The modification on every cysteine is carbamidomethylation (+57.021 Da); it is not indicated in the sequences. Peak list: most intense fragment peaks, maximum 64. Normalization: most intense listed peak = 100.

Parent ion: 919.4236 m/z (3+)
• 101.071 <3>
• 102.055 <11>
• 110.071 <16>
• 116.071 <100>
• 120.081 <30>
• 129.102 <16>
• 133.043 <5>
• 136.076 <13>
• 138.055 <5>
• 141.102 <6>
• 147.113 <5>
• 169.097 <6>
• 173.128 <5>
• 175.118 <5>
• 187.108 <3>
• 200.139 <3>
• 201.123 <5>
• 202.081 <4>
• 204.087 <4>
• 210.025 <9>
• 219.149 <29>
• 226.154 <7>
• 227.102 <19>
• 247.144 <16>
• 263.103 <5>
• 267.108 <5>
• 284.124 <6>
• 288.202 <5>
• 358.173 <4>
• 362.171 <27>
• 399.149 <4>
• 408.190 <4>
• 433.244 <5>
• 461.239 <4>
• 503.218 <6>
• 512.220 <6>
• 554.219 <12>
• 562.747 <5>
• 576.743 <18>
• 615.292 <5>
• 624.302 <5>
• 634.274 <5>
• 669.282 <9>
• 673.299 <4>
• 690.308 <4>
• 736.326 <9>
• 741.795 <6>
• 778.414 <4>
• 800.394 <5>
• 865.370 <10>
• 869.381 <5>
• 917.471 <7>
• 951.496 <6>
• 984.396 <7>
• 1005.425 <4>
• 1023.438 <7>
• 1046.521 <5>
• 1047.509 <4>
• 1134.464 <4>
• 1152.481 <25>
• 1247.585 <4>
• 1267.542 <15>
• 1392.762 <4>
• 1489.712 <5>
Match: VFDVNDKVENSLEPADDTVHESAEP 90%
Modifications: none; Mass error: +1.1 ppm; Cleavages seen: 10 of 24; Protein match: Ephrin-A5 (EFNA5, P52803); Protein's organism: Homo sapiens; Precursor neutral mass: 2755.249 Da; Order not shown by the fragments: V1-F2, N5-D6, K7-V8, N10-S11, L12-E13, P14-V19, H20-E24
Fragment ions:
• 101.071 <3> unknown
• 102.055 <11> Imm-E
• 110.071 <16> Imm-H
• 116.071 <100> y1
• 120.081 <30> Imm-F
• 129.102 <16> unknown
• 133.043 <5> unknown
• 136.076 <13> unknown
• 138.055 <5> unknown
• 141.102 <6> int PA-CO
• 147.113 <5> unknown
• 169.097 <6> int PA
• 173.128 <5> int SL-CO
• 175.118 <5> unknown
• 187.108 <3> unknown
• 200.139 <3> unknown
• 201.123 <5> int SL
• 202.081 <4> int NS
• 204.087 <4> unknown
• 210.025 <9> unknown
• 219.149 <29> a2
• 226.154 <7> unknown
• 227.102 <19> y2-H2O
• 247.144 <16> b2
• 263.103 <5> int FD
• 267.108 <5> int HE
• 284.124 <6> int PAD
• 288.202 <5> unknown
• 358.173 <4> int NDK
• 362.171 <27> b3
• 399.149 <4> int PADD
• 408.190 <4> unknown
• 433.244 <5> a4
• 461.239 <4> b4
• 503.218 <6> unknown
• 512.220 <6> unknown
• 554.219 <12> unknown
• 562.747 <5> unknown
• 576.743 <18> y11-H2O^2+
• 615.292 <5> b11-H2O^2+
• 624.302 <5> b11^2+
• 634.274 <5> y12^2+
• 669.282 <9> y6
• 673.299 <4> unknown
• 690.308 <4> b6
• 736.326 <9> unknown
• 741.795 <6> unknown
• 778.414 <4> unknown
• 800.394 <5> b7-H2O
• 865.370 <10> unknown
• 869.381 <5> unknown
• 917.471 <7> b8
• 951.496 <6> unknown
• 984.396 <7> unknown
• 1005.425 <4> unknown
• 1023.438 <7> unknown
• 1046.521 <5> b9
• 1047.509 <4> unknown
• 1134.464 <4> unknown
• 1152.481 <25> y11-H2O
• 1247.585 <4> b11
• 1267.542 <15> y12
• 1392.762 <4> unknown
• 1489.712 <5> b13

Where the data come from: The sample was obtained from Homo sapiens. Fragment ions were generated by HCD.